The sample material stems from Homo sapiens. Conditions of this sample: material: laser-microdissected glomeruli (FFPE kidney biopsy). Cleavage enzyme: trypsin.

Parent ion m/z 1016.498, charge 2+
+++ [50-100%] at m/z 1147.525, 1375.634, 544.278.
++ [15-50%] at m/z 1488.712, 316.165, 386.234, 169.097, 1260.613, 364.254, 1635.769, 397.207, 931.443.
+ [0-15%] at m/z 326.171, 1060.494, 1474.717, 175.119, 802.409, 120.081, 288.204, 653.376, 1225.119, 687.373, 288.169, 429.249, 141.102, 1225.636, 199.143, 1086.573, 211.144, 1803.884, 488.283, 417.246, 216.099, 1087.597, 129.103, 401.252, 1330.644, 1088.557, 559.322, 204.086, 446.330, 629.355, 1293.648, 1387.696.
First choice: (+42.01)-SVPAFIDISEEDQAAELR
Posterior probability: 0.99
PTMs: acetylation on the N-terminus | Chemical formula: C88H138N22O33 | Intensity explained: 73% | Species: Homo sapiens
Identified fragments: 120.08 (imm F); 141.10 (internal-PA-CO); 169.10 (internal-PA); 175.12 (y1); 288.20 (y2); 316.17 (internal-PAF); 326.17 (b3); 397.21 (b4); 417.25 (y3); 429.25 (internal-PAFI); 488.28 (y4); 544.28 (b5); 559.32 (y5); 687.37 (y6); 802.41 (y7); 931.44 (y8); 1060.49 (y9); 1147.53 (y10); 1260.61 (y11); 1375.63 (y12); 1488.71 (y13); 1635.77 (y14); 1803.88 (y16)